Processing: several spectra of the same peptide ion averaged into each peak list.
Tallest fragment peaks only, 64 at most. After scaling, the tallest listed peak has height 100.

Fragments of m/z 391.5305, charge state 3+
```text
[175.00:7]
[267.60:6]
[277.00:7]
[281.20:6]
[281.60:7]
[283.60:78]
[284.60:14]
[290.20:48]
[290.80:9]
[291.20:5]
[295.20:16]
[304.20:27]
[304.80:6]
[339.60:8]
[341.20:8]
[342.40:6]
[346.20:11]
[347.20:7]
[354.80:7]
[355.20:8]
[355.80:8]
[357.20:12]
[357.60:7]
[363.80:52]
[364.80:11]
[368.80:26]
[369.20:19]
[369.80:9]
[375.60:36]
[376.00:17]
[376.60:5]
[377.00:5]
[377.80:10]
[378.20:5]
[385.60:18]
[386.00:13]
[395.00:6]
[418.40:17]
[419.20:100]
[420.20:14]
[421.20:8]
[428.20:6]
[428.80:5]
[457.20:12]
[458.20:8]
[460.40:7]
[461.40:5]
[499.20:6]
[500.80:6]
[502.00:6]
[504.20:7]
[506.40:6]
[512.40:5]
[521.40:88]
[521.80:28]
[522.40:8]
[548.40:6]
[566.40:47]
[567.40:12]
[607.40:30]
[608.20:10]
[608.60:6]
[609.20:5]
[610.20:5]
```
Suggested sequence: MKVTFFEDR, 99%
Modified residues: none
Molecular formula: C53H81N13O15S
Theoretical neutral mass: 1171.5696 Da
Share of listed intensity explained: 49%
Annotated peaks:
y_4^2+: 283.60
y_2: 290.20
b_5^2+: 304.20
b_3-H2O: 341.20
y_5^2+: 357.20
b_6^2+: 377.80
y_3: 419.20
y_3 iso1: 420.20
y_7^2+: 457.20
b_4: 460.40
y_8^2+: 521.40
y_4: 566.40
y_4 iso1: 567.40
b_5: 607.40

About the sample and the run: The sample originates from Danio rerio. Frag. method: CID. Low-resolution MS/MS; allow 0.5 m/z on fragment masses.